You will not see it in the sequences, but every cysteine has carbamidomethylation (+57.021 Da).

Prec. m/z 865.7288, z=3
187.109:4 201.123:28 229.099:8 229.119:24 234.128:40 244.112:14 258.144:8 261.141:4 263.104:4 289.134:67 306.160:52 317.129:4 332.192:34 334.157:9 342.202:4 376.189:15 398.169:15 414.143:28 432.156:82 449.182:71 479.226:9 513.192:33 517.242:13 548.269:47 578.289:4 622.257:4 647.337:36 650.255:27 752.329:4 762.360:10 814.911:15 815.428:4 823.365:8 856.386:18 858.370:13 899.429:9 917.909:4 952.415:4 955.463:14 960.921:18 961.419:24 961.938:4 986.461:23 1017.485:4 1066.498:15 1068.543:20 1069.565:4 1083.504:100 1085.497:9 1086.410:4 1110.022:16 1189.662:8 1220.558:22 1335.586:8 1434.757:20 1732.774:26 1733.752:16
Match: WFDLLSTPANDDHPSHDVSEGQK
Confidence in the match: 0.99
Precursor mass error: -1.1 ppm | Matched intensity: 60% | Backbone bonds with an ion: 13 of 22 | Neutral mass: 2594.165 Da
Assignments:
187.109 4 int. VS
201.123 28 int. LS
229.099 8 none
229.119 24 int. DL
234.128 40 none
244.112 14 none
258.144 8 y2-NH3
261.141 4 none
263.104 4 int. FD
289.134 67 none
306.160 52 a2
317.129 4 none
332.192 34 y3
334.157 9 b2
342.202 4 int. DLL
376.189 15 int. FDL
398.169 15 int. PAND
414.143 28 none
432.156 82 none
449.182 71 b3
479.226 9 none
513.192 33 int. PANDD
517.242 13 none
548.269 47 y5
578.289 4 none
622.257 4 none
647.337 36 y6
650.255 27 int. PANDDH
752.329 4 none
762.360 10 y7
814.911 15 none
815.428 4 none
823.365 8 none
856.386 18 none
858.370 13 y16-NH3²⁺
899.429 9 y8
917.909 4 none
952.415 4 y18-NH3²⁺
955.463 14 none
960.921 18 y18²⁺
961.419 24 y18²⁺ M+1
961.938 4 none
986.461 23 y9
1017.485 4 none
1066.498 15 y10-NH3
1068.543 20 none
1069.565 4 none
1083.504 100 y10
1085.497 9 none
1086.410 4 none
1110.022 16 none
1189.662 8 none
1220.558 22 y11
1335.586 8 y12
1434.757 20 none
1732.774 26 y16
1733.752 16 none
Likely co-fragmented peptide: GADCCVLVYDVNSMK [z=2] - y4 at 479.226; y7 at 856.386; y8 at 955.463; y9 at 1068.543

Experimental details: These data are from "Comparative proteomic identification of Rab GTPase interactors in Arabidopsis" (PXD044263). Sample from Arabidopsis thaliana. Conditions of this sample: strain: Col-0; material: roots; treatment: naphthyl acetic acid; dose: 5 µM; time: 3 days after treatment (17 days growth); medium: 0.3x Murashige and Skoog, 1% sucrose, liquid; extract: anti-GFP co-immunoprecipitation of crosslinked microsomes. Cleavage enzyme: trypsin. The instrument in this experiment was Q Exactive.